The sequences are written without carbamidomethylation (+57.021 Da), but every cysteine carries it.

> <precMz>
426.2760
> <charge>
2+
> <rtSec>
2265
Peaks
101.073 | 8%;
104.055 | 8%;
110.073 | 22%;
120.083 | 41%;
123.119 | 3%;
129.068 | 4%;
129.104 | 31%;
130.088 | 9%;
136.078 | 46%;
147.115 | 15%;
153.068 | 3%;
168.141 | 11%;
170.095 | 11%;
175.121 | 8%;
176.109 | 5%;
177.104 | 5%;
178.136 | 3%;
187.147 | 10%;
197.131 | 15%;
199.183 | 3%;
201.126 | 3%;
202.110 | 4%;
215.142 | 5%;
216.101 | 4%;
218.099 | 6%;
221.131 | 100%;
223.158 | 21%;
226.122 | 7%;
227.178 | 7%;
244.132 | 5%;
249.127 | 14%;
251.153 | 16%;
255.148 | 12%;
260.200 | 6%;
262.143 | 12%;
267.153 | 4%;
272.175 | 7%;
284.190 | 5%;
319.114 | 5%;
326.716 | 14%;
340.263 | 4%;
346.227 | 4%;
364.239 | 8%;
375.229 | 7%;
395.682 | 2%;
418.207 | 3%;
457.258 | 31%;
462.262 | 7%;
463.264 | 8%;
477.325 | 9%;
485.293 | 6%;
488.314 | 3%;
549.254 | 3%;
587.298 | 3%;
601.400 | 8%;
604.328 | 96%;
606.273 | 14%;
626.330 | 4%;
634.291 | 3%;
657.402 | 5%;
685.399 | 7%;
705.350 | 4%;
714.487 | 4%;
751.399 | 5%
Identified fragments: 147.115 y1 | 262.143 y2 | 375.229 y3 | 488.314 y4 | 601.400 y5 | 714.487 y6 | 251.153 b2 | 364.239 b3 | 477.325 b4 | 129.104 y1-H2O | 130.088 y1-NH3 | 244.132 y2-H2O | 346.227 b3-H2O | 223.158 a2 | 110.073 immonium H
Match: HIILIDK
Match confidence: 99%
Molecular formula: C40H70N10O10; Bonds covered: 6 of 6; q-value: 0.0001; Neutral mass: 850.537 Da

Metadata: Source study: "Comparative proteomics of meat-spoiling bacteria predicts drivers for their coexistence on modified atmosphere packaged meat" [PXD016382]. Proteolysis: trypsin. Which instrument and fragmentation? Q Exactive HF-X and HCD.